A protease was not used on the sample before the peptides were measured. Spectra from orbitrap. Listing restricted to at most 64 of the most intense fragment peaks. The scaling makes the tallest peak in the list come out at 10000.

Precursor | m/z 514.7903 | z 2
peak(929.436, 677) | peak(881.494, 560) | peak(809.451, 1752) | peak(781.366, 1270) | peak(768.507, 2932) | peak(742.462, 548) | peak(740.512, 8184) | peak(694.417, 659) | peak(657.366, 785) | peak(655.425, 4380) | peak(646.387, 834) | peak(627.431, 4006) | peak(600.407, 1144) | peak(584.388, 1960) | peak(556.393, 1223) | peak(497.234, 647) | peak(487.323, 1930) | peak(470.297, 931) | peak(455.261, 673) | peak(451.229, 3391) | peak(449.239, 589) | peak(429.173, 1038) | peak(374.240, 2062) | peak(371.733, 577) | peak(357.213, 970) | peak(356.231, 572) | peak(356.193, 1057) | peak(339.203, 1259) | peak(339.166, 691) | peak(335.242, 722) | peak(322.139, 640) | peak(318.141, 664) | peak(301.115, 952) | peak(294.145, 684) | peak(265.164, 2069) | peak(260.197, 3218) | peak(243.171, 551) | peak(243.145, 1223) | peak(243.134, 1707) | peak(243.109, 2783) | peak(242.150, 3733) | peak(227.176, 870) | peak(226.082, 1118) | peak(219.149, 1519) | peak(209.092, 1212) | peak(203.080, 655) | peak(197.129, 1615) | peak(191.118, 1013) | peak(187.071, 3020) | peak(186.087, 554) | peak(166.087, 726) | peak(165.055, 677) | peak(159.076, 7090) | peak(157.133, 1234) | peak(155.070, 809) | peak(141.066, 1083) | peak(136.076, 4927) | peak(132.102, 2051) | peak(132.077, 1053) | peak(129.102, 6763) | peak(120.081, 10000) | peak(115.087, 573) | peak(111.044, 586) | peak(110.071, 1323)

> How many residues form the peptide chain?
9 residues long.

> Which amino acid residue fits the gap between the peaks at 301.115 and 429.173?
They sit 128.058 apart, and that matches glutamine (Q) (residue mass 128.059).

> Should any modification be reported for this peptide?
Nope.

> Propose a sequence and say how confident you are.
DANQLLNKI
Confidence in the match: very high

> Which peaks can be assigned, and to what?
ion	m/z
a2	159.076
y2	260.197
b2	187.071
y3	374.240
y1	132.102
y4	487.323
y5	600.407
int. NQL	356.193
b4	429.173
y3-NH3	357.213
b3	301.115
y4-NH3	470.297
b8²⁺	449.239
y3-H2O	356.231
y2-NH3	243.171

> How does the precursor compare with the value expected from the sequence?
Compared with the calculated m/z (514.7904), the error amounts to -0.2 ppm.

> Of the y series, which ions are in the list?
y1, y2, y3, y4 and y5.

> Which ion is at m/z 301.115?
m/z 301.115 is identified as b3, representing the first 3 residues (DAN), charge 1+.

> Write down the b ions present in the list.
b2, b3, b4 and b8.